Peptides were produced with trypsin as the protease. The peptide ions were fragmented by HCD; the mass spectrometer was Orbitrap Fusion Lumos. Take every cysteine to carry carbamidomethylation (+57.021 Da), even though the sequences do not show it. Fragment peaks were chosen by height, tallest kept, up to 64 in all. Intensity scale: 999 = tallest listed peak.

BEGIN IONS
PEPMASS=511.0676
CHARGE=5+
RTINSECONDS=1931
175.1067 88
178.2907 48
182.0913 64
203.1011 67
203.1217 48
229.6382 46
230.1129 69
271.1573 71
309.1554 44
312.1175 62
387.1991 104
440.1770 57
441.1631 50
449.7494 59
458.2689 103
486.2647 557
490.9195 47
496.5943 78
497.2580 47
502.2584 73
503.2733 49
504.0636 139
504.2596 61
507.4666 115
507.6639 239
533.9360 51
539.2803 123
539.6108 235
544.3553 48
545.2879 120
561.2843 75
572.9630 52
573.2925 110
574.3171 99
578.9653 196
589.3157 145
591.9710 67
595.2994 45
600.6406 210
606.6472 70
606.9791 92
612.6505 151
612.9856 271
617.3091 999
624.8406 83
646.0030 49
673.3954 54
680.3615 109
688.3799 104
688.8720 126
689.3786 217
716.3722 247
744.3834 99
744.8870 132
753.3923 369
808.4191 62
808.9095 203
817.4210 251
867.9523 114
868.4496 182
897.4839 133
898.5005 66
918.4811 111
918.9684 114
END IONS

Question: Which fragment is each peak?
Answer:
175.1067 → internal-TT-28
203.1011 → internal-TT
230.1129 → internal-TQ
309.1554 → b5^2+
387.1991 → b3
458.2689 → a4
486.2647 → b4
507.4666 → parent-18^5+
507.6639 → parent-17^5+
544.3553 → y4
545.2879 → y13^3+
574.3171 → y9^2+
578.9653 → y14^3+
612.6505 → y15^3+
612.9856 → y15^3+ isotope
617.3091 → b5
624.8406 → y10^2+
673.3954 → y5
680.3615 → y11-17^2+
688.3799 → a6
688.8720 → y11^2+
716.3722 → b6
744.3834 → y12-18^2+
744.8870 → y12-17^2+
753.3923 → y12^2+
808.4191 → y13-18^2+
808.9095 → y13-17^2+
817.4210 → b7
867.9523 → y14^2+
868.4496 → y14^2+ isotope
897.4839 → y7
918.4811 → b8

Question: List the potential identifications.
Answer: TREVMVTTQEQTHISHEQIRK, high